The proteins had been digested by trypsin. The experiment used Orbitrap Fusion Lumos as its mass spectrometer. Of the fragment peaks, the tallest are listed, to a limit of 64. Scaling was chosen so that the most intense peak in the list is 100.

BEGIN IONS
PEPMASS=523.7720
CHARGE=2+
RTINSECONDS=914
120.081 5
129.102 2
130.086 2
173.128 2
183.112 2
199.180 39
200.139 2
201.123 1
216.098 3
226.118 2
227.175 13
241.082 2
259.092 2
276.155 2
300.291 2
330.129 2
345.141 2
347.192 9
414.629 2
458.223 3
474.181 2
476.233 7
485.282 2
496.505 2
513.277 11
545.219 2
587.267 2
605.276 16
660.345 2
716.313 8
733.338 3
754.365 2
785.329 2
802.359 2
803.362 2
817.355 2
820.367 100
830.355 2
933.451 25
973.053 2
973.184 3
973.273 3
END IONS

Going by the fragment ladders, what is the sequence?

In neutral form, the 2+ precursor at m/z 523.7720 has a mass of 1045.529 Da.

y series | from C-terminus | start H2O + H+ (19.018):
y2 276.155: +257.137 = a gap, perhaps E + K, or R + T
y3 347.192: +71.037 = A
y4 476.233: +129.041 = E
y5 605.276: +129.043 = E
y6 733.338: +128.062 = Q
y7 820.367: +87.029 = S
y8 933.451: +113.084 = L/I
From the end of the y ladder to the whole peptide (MH+): 113.09 = L/I

What the steps support is LLSQEEA(257.137 Da); they leave the rest open. Read L as L or I.

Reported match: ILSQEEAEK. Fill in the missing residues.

257.137 Da is EK, whose residues add up to 257.138.
Calculated mass 1045.529 Da; observed 1045.529 Da.

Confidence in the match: 99%
Peak identities:
y(1)-18 129.102
y(1)-17 130.086
int LS-28 173.128
int LS-18 183.112
a(2) 199.180
int LS 201.123
int SQ 216.098
b(2) 227.175
int EE-18 241.082
int EE 259.092
y(2) 276.155
int EEA 330.129
int SQE 345.141
y(3) 347.192
y(4)-18 458.223
int SQEE 474.181
y(4) 476.233
y(5)-18 587.267
y(5) 605.276
y(6)-17 716.313
y(6) 733.338
b(7)-17 754.365
y(7)-18 802.359
y(7) 820.367
y(8) 933.451